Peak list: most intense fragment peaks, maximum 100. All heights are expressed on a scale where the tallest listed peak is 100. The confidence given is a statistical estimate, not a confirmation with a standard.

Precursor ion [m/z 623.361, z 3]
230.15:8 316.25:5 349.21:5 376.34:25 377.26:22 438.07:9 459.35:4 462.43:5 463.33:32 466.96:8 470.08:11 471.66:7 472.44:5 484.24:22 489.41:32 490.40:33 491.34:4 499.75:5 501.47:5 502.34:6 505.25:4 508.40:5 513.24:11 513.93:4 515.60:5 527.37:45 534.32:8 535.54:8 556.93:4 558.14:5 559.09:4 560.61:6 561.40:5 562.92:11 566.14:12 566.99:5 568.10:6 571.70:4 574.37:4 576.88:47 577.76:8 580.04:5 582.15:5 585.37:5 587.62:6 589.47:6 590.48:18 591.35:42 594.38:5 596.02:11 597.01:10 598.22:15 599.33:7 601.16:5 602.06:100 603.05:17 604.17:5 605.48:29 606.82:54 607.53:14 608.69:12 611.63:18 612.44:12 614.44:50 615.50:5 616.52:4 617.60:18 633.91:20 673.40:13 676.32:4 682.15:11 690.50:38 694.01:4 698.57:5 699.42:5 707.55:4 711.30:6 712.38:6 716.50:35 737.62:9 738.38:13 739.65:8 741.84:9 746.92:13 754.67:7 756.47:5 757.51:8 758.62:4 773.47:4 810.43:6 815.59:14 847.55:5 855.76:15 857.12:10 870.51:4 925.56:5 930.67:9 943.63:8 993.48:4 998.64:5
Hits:
* (tmt)-DLSQHDQVNLLK(tmt), 0.99
Formula: C76[13C]8H140N20[15N]2O25; Calculated monoisotopic mass: 1867.0569 Da; Matched intensity: 28%; Organism: Homo sapiens; Measured neutral mass: 1867.061 Da
Matched peaks:
376.34  y1
489.41  y2
716.50  y4
815.59  y5
943.63  y6
673.40  b4
810.43  b5
925.56  b6
463.33  b6^2
576.88  b8^2
633.91  b9^2
690.50  b10^2
746.92  b11^2
527.37  b7^2 or b3-H2O
617.60  prec-H2O^3

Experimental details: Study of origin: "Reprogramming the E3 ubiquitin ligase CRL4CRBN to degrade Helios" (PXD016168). This sample is of Homo sapiens origin. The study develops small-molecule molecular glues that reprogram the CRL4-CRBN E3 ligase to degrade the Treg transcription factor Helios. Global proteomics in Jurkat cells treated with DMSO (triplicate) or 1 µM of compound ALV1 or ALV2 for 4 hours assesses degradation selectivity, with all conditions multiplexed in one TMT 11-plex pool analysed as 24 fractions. Sample details: run type: fraction series; strain: Jurkat; material: cells; health: T-cell acute lymphoblastic leukemia cell line; time: 4 hours; tmt channels: vehicle (DMSO) x3, ALV1 1 µM, ALV2 1 µM; fraction: 20. Protease: trypsin. MS/MS on Orbitrap Fusion Lumos, fragmentation by CID. The fragment scans are low resolution (about ±0.5 m/z).